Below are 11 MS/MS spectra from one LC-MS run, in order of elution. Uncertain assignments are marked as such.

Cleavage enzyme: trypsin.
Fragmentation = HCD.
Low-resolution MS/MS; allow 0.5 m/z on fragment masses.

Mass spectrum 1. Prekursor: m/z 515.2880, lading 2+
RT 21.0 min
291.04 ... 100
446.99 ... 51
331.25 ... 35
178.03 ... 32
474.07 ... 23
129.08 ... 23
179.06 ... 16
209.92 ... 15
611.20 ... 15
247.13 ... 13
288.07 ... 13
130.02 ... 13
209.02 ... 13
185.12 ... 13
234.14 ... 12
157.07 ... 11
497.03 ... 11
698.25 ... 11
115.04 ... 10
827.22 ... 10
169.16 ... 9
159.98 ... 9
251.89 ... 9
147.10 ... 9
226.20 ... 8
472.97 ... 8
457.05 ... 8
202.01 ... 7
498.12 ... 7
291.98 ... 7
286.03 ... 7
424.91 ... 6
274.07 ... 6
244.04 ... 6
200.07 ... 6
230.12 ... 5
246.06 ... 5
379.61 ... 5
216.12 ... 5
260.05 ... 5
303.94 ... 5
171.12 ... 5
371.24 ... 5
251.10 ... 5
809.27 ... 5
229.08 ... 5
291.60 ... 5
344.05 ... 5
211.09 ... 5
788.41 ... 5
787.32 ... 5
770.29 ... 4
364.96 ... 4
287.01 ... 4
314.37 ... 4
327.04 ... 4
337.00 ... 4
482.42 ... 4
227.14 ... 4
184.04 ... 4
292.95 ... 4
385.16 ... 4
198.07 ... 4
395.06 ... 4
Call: NKQNTLPSK (confidence 0.85); or something else (confidence 0.15)
Intensity explained: 15%
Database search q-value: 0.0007
Peptide ends: one end was not made by the enzyme
Ions assigned: {"y1-H2O+": 129.08, "y1+": 147.10, "y2-H2O+": 216.12, "b2-NH3+": 226.20, "y2+": 234.14, "y3+": 331.25, "b3+": 371.24, "y7+": 787.32}

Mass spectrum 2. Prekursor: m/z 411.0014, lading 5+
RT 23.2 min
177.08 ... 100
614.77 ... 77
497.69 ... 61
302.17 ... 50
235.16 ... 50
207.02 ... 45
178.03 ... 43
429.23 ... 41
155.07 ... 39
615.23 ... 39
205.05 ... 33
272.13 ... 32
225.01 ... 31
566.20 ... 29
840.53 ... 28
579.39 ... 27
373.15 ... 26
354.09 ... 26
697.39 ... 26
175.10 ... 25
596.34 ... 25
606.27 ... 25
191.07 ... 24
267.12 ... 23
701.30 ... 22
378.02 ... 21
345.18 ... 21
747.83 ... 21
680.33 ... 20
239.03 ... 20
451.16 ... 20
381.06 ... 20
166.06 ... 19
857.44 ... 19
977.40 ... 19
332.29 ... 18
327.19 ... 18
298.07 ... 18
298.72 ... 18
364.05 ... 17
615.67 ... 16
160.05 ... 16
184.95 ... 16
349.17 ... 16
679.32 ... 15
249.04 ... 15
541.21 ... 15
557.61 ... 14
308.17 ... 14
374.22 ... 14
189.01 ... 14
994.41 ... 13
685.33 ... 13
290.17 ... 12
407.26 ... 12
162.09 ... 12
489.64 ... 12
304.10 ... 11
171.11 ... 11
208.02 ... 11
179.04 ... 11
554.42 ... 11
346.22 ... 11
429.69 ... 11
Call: PGFAPSHEPHHC(cam)TPARPR (confidence 0.99)
Intensity explained: 38%
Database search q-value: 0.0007
Ions assigned: {"b2+": 155.07, "y1+": 175.10, "y2+": 272.13, "y5++": 298.72, "b3+": 302.17, "a4+": 345.18, "y6++": 349.17, "b4+": 373.15, "y7++": 429.23, "y8++": 497.69, "y9++": 566.20, "y5+": 596.34, "y10++": 614.77, "y11++ or y6-H2O+": 679.32, "y6-NH3+": 680.33, "y6+": 697.39, "y12++": 747.83, "y7+": 857.44, "y17++ or y8-NH3+": 977.40, "y8+": 994.41}

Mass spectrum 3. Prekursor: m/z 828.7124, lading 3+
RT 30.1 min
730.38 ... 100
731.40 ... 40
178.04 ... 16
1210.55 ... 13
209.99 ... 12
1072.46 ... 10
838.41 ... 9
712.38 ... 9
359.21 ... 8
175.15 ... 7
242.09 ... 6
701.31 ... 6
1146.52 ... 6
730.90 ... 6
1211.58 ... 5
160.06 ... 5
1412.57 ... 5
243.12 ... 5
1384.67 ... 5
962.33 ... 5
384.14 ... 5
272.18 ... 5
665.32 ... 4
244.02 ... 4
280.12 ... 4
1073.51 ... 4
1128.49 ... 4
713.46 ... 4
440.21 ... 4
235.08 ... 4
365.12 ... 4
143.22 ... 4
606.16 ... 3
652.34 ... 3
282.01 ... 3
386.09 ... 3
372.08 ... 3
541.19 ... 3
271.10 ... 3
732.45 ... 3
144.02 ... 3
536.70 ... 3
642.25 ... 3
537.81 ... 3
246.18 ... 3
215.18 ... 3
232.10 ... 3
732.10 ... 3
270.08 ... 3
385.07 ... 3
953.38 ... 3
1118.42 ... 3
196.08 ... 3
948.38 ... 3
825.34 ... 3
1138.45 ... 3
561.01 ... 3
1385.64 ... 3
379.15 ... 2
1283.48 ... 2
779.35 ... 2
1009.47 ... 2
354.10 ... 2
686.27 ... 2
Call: C(cam)IC(cam)RPGFAPSHEPHHC(cam)TPARP (confidence 0.90)
Intensity explained: 18%
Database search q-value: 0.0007
Peptide ends: one end was not made by the enzyme
Ions assigned: {"a2+": 246.18, "y5++": 271.10, "y2+": 272.18, "y4+": 440.21, "y9++": 536.70, "y5+": 541.19, "b11++": 642.25, "y6+": 701.31, "y7+": 838.41, "b8+": 962.33, "y9+": 1072.46, "y9+ M+1": 1073.51, "b10-H2O+": 1128.49, "b10+": 1146.52, "b11+": 1283.48, "b12+": 1412.57}

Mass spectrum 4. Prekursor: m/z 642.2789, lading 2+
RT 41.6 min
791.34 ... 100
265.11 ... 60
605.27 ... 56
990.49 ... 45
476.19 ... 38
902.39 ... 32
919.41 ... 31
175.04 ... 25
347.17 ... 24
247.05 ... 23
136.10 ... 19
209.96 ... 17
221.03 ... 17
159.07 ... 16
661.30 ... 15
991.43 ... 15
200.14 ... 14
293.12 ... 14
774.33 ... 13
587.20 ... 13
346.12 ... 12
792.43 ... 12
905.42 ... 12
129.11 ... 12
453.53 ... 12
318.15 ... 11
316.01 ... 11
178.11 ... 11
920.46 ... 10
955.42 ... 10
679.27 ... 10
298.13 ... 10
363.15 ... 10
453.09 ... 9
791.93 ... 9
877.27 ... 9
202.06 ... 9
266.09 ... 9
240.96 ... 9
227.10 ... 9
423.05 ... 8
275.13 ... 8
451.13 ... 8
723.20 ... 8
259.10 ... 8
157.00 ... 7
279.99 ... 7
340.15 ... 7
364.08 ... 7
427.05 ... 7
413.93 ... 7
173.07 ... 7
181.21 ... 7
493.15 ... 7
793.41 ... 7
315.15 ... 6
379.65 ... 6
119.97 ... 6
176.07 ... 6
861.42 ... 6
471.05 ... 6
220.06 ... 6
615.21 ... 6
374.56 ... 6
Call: EYAQ(deam)WEEATR (confidence 0.99)
Intensity explained: 51%
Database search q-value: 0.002
Ions assigned: {"imm. Y": 136.10, "y1-H2O+": 157.00, "imm. W": 159.07, "y1+": 175.04, "y2-NH3+": 259.10, "a2+": 265.11, "b2-H2O+": 275.13, "b2+": 293.12, "b3-H2O+": 346.12, "y3+": 347.17, "b3+": 364.08, "y4+": 476.19, "b4+": 493.15, "y5+": 605.27, "b5-H2O+": 661.30, "b5+": 679.27, "y6-NH3+": 774.33, "y6+": 791.34, "b7-H2O+": 919.41, "y8+": 991.43}

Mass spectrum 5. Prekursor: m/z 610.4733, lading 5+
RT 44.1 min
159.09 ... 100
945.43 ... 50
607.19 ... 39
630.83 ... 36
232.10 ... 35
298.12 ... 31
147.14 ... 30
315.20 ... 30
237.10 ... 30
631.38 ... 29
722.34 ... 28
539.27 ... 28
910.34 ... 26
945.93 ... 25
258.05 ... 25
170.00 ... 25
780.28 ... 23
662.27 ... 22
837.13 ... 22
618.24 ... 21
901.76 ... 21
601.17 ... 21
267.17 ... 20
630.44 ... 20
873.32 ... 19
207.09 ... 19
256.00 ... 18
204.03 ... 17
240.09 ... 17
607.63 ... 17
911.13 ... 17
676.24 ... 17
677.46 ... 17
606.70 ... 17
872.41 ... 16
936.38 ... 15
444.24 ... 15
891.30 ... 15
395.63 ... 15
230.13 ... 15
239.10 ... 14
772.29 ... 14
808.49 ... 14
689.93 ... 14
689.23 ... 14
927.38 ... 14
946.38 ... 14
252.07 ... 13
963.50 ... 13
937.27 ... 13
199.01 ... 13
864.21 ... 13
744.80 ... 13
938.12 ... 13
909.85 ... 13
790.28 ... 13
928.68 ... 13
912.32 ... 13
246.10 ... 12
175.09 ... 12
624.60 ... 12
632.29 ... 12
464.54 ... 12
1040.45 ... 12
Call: SSWQEGDTYAC(cam)VVM(cam)HEALHNHYTQK (confidence 0.20); or SSWQEGDTYAC(cam)VVMH(cam)EALHNHYTQK (confidence 0.05); or something else (confidence 0.75)
The site of the modification is ambiguous.
Ions assigned (first sequence): {"y1+": 147.14, "imm. W": 159.09, "b2+": 175.09, "y4+": 539.27, "b5-NH3+": 601.17, "p-H2O^5": 607.19, "b5+": 618.24, "y5+": 676.24, "b7-H2O+ or y6-H2O+": 772.29, "y6+ or b7+": 790.28, "b8+": 891.30, "y7+": 927.38, "y8+": 1040.45}

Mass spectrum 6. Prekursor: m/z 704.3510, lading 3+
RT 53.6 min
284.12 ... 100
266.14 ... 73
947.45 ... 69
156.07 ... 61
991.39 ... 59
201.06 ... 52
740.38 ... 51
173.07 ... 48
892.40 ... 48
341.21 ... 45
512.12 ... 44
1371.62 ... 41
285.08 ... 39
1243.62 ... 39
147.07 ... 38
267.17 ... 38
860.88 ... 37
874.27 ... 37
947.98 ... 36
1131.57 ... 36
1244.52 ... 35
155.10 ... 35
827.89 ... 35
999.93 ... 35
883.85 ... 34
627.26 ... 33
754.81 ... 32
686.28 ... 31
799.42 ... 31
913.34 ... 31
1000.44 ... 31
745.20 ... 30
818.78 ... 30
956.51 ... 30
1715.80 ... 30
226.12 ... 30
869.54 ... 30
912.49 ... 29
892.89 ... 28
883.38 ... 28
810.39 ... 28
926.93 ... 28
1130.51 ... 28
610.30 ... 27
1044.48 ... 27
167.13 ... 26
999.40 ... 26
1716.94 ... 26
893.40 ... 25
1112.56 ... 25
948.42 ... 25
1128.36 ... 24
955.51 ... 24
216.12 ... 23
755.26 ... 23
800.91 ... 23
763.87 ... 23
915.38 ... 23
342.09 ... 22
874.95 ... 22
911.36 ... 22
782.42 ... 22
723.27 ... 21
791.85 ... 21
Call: LSQEFH(cam)SLEDKLDLDHK (confidence 0.60); or LSQE(cam)FHSLEDKLDLDHK (confidence 0.10); or something else (confidence 0.30)
The site of the modification is ambiguous.
Ions assigned (first sequence): {"y1+": 147.07, "a2+": 173.07, "b2+": 201.06, "y2-H2O+": 266.14, "y2+": 284.12, "y4+": 512.12, "y5-NH3+ or b15+++": 610.30, "y5+": 627.26, "b11++": 686.28, "y6-NH3+": 723.27, "y6+": 740.38, "b13-NH3++ or b13-H2O++": 791.85, "b6+": 799.42, "y13++": 827.89, "y14-NH3++ or y14-H2O++": 883.38, "y14++": 892.40, "y16++": 999.93, "y9+": 1112.56, "b9+": 1128.36, "b10+": 1243.62, "b10+ M+1": 1244.52, "b11+": 1371.62}

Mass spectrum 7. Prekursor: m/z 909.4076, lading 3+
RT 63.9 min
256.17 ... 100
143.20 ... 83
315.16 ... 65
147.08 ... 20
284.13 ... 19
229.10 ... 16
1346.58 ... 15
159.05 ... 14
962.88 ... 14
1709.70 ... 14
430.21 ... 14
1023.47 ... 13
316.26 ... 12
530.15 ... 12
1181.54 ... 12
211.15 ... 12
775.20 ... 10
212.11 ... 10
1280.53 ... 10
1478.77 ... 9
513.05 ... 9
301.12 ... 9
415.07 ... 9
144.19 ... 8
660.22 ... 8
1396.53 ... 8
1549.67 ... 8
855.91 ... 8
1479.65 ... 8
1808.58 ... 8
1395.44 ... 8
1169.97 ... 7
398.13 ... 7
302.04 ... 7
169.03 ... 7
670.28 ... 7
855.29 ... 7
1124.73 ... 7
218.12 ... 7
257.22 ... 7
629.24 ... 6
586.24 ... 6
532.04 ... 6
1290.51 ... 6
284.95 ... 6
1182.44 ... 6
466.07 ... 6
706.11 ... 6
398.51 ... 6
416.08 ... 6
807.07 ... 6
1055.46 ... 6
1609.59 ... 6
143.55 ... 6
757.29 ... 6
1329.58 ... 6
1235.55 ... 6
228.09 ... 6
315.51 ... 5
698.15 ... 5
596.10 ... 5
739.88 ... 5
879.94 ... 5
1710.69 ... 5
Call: no reliable match

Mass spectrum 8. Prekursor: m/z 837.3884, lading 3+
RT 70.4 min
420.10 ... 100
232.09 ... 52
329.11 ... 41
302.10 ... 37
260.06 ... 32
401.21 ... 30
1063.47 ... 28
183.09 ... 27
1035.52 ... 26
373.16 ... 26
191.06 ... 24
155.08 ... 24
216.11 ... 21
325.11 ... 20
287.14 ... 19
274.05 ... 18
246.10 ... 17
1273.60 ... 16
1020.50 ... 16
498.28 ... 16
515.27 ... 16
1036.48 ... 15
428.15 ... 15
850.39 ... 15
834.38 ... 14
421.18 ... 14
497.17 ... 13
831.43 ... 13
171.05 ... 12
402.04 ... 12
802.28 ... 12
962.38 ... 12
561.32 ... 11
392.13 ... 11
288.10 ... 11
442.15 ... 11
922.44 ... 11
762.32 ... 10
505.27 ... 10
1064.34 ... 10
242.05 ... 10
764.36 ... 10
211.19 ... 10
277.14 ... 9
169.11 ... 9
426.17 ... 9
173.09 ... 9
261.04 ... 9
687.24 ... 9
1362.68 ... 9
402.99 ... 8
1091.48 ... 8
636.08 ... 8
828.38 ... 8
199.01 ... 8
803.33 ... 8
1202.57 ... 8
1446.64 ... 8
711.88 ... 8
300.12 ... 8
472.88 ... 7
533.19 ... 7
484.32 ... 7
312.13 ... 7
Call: C(cam)VC(cam)LPGFVPSDKPNYC(cam)TPLNTA (confidence 0.90)
Intensity explained: 42%
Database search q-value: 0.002
Peptide ends: one end was not made by the enzyme
Ions assigned: {"y2-H2O+": 173.09, "y2+": 191.06, "a2+": 232.09, "b2-H2O+": 242.05, "b2+": 260.06, "y3-H2O+": 287.14, "a3+": 392.13, "y4-NH3+": 401.21, "b3+": 420.10, "b3+ M+1": 421.18, "y5-H2O+": 497.17, "y5-NH3+": 498.28, "y5+": 515.27, "b4+": 533.19, "b6+": 687.24, "p-H2O+++": 831.43, "b7+": 834.38, "y8-NH3+": 922.44, "y9-H2O+": 1035.52, "y9-H2O+ M+1": 1036.48}

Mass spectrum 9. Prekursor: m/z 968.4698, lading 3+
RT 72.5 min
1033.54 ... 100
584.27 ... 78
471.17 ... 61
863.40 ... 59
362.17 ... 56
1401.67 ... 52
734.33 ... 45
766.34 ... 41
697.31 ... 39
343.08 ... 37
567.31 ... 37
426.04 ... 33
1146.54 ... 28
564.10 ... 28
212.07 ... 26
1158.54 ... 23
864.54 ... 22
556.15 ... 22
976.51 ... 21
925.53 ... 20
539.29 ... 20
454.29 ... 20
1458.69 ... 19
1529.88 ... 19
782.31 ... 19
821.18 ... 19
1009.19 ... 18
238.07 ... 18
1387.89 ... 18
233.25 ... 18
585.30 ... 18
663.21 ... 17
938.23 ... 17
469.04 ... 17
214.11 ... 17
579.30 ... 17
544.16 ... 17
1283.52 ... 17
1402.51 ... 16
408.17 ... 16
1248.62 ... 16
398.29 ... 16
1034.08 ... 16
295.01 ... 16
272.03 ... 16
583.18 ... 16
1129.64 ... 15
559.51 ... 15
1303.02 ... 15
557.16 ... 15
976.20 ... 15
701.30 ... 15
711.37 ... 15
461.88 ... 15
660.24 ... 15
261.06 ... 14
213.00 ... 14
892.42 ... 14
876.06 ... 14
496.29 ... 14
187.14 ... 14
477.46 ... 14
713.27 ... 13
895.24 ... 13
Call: (cam)-VGEAGLLSVDC(cam)SEAGPGTLGLEAVSDSGAK (confidence 0.65); or something else (confidence 0.35)
Ions assigned: {"b2+": 214.11, "b3+": 343.08, "y4+": 362.17, "b5+": 471.17, "y6+": 564.10, "b6+": 584.27, "b6+ M+1": 585.30, "y7+": 663.21, "b7+": 697.31, "y15++": 701.30, "y8+": 734.33, "b8-H2O+": 766.34, "y9+": 863.40, "y9+ M+1": 864.54, "y10+": 976.51, "y11+": 1033.54, "y12+": 1146.54, "b11+": 1158.54, "y15+": 1401.67, "y15+ M+1": 1402.51, "y16+": 1458.69, "y17+": 1529.88}

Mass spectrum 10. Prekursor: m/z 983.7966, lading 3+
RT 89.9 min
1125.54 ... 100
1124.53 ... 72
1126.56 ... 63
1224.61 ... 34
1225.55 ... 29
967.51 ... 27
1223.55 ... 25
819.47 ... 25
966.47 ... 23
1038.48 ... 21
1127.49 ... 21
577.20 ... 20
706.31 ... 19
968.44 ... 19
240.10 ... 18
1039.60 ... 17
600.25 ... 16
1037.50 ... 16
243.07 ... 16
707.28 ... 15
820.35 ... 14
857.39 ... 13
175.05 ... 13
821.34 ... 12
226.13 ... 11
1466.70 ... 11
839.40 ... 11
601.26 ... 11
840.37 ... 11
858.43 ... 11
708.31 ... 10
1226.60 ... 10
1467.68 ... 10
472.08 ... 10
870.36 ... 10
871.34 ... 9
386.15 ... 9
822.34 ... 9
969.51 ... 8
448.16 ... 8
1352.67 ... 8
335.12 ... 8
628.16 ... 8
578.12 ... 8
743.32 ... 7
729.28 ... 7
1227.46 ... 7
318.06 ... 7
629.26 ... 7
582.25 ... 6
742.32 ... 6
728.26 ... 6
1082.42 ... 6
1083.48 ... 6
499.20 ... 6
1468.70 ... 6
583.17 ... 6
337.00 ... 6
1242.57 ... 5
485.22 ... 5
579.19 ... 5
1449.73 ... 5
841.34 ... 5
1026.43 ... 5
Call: EKPTGSEQPAGC(cam)LENQVSAFLEEIC(cam)R (confidence 0.99)
Intensity explained: 43%
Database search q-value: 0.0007
Peptide ends: one end was not made by the enzyme
Ions assigned: {"y1+": 175.05, "b2-H2O+": 240.10, "y2-NH3+": 318.06, "y2+": 335.12, "y3+": 448.16, "a5+": 485.22, "y4+": 577.20, "y4+ M+1": 578.12, "b6-H2O+": 582.25, "b6+": 600.25, "y5+": 706.31, "b7+": 729.28, "b14++": 743.32, "y6+": 819.47, "y6+ M+1": 820.35, "b8-H2O+": 839.40, "b8+": 857.39, "y7+": 966.47, "y8+": 1037.50, "y18-NH3++ or y18-H2O++": 1038.48, "b11+": 1082.42, "y9+": 1124.53, "y10+": 1223.55, "b12-H2O+": 1224.61, "b12+": 1242.57}

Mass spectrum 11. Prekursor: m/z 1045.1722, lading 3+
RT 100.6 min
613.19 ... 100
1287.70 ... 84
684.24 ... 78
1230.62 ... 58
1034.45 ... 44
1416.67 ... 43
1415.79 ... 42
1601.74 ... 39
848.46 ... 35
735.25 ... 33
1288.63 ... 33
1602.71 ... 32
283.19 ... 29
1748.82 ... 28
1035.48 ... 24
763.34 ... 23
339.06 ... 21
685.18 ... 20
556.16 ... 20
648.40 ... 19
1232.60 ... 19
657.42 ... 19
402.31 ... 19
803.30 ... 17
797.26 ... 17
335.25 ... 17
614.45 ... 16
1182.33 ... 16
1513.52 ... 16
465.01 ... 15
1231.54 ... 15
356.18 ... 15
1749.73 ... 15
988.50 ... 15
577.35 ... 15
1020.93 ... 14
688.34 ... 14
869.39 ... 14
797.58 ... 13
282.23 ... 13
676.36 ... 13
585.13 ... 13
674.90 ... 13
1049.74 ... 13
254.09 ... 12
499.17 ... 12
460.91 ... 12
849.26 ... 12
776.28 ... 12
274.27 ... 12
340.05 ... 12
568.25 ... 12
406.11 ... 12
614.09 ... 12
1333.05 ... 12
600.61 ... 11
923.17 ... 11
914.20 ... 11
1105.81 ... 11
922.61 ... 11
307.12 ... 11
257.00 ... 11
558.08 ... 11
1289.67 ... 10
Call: unknown